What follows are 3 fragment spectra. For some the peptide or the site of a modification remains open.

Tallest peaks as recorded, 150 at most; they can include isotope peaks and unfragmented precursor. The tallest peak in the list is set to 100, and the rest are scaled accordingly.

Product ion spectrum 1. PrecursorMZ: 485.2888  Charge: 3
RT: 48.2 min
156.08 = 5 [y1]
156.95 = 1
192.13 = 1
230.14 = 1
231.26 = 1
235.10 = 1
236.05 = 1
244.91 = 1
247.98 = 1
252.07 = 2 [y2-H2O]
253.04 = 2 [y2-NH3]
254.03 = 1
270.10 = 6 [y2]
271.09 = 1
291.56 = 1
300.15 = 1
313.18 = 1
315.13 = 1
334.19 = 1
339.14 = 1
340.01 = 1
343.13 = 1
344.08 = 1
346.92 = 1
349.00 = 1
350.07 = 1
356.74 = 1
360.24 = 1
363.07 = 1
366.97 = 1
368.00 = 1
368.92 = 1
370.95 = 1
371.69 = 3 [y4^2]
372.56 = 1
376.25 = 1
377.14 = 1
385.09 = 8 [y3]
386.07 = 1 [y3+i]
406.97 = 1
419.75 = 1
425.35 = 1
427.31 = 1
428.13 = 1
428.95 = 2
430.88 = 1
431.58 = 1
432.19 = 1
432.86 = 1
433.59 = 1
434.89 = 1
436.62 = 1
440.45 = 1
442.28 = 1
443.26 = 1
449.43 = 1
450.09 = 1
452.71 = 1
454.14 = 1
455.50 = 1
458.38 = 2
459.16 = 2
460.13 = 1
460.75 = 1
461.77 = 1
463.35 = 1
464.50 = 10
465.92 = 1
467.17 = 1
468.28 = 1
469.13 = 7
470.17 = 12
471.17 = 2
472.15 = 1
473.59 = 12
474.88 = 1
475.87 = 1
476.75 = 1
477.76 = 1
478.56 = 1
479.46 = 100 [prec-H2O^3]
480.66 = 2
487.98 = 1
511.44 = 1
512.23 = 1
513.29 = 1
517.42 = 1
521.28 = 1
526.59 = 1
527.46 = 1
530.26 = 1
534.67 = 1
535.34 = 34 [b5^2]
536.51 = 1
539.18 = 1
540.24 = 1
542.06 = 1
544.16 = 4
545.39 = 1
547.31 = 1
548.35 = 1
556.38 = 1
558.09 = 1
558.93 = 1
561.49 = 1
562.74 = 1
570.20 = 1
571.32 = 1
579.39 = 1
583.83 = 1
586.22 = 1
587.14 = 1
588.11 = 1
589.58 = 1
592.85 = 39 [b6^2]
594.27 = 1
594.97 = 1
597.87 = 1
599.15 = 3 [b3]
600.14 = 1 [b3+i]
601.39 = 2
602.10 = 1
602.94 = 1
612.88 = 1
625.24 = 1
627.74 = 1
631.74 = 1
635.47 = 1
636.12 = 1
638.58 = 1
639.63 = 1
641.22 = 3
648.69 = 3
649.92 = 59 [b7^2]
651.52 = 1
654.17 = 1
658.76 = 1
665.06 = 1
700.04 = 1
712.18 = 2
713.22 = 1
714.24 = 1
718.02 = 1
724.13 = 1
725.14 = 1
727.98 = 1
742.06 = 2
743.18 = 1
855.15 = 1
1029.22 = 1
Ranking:
- (+229.16)-IQQLK(+229.16)N(+0.98)NH [firm, 99%]
Chemical formula: C58[13C]8H110N16[15N]2O18
Monoisotopic mass: 1452.8455 Da
Precursor error: -0.6 ppm
From protein: ATPase inhibitor, mitochondrial (Atp5if1, O35143)

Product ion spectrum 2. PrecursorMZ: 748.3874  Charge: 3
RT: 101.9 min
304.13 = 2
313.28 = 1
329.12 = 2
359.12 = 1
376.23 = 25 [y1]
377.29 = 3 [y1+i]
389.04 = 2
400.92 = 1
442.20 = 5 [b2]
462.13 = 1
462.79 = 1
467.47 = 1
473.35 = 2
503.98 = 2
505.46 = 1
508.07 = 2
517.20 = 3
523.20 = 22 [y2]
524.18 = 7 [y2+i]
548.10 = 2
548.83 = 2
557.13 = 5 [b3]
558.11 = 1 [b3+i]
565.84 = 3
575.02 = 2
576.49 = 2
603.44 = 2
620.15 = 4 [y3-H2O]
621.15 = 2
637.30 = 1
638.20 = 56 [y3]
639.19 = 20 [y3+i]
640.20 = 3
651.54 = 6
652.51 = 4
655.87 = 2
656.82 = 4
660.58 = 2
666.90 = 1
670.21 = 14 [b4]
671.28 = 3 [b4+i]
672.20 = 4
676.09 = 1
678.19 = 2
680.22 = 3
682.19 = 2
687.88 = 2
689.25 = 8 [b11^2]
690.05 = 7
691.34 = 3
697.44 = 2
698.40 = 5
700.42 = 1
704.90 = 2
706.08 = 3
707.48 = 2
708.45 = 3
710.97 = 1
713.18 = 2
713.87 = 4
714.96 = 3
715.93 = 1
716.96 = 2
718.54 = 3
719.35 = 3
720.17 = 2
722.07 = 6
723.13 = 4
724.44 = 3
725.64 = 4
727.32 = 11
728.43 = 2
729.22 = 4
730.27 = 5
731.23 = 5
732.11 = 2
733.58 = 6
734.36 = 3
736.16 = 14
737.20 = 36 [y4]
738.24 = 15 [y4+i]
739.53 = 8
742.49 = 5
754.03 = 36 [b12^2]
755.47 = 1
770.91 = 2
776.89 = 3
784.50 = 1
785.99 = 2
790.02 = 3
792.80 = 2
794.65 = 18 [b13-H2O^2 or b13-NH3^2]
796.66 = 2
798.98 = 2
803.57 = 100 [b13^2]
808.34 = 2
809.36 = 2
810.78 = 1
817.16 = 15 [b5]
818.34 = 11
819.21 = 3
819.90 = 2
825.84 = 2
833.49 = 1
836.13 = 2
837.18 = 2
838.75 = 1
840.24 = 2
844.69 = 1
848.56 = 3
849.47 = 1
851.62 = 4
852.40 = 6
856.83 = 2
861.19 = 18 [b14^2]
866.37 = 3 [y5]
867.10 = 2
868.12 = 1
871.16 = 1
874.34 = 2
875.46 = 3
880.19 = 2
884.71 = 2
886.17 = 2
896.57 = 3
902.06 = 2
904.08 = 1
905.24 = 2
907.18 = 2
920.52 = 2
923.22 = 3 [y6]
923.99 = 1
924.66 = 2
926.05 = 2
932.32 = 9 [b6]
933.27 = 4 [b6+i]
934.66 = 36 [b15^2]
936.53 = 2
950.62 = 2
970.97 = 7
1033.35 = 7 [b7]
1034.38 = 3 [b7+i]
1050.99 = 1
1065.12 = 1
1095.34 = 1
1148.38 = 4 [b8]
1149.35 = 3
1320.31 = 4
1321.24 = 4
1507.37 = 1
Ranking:
- (+229.16)-VIDIFDTDGN(+0.98)GEVDFK(+229.16) [good, 95%]
Chemical formula: C95[13C]8H157N19[15N]2O34
Monoisotopic mass: 2242.1411 Da
Precursor error: -0.3 ppm
From protein: Calcineurin subunit B type 1 (Ppp3r1, Q63810)

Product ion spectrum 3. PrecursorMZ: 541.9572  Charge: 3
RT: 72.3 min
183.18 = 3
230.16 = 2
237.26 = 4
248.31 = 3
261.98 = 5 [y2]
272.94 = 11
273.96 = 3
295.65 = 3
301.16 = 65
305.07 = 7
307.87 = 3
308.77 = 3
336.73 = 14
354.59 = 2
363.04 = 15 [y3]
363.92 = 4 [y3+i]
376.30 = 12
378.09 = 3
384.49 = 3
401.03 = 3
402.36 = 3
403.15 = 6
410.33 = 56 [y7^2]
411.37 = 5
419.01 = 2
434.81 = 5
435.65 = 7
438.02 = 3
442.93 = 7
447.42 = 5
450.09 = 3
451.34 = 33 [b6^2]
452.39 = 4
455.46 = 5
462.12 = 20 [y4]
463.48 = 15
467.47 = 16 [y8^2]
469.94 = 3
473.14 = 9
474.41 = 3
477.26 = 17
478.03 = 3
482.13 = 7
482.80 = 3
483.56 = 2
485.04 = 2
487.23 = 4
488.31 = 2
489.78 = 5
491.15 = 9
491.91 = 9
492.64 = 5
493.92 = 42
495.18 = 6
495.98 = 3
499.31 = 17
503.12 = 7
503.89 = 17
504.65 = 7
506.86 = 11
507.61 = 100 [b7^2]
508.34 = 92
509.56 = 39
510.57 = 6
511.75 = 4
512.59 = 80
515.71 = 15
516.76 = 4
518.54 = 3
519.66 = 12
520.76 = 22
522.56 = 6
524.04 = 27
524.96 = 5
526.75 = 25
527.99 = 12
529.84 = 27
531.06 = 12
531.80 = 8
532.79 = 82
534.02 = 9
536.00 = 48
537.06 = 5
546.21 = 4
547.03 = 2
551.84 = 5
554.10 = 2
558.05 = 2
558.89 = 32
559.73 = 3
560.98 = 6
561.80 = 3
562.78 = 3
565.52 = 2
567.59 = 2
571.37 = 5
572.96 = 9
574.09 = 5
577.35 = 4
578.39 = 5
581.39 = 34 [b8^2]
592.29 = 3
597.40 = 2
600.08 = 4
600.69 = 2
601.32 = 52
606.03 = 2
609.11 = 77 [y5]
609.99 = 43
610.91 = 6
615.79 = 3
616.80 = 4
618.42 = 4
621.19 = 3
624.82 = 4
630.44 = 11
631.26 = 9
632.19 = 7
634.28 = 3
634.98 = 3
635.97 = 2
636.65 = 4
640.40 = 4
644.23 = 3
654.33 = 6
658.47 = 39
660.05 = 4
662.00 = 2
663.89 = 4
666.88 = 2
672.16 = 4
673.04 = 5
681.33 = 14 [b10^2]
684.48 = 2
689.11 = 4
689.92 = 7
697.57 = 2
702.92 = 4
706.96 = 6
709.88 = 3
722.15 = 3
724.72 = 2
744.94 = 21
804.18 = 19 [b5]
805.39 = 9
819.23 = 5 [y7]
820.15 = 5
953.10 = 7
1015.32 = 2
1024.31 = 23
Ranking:
- (+229.16)-TTEENPIFVTSR via the M+1 peak [tentative, 45%]
- another sequence or form [tentative, 55%]

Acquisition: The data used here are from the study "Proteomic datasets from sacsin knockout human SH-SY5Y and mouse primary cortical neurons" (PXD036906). Sample origin: Mus musculus. enzyme=trypsin. Precursor fragmentation: CID. Fragments were measured at unit resolution, so match them within 0.5 m/z.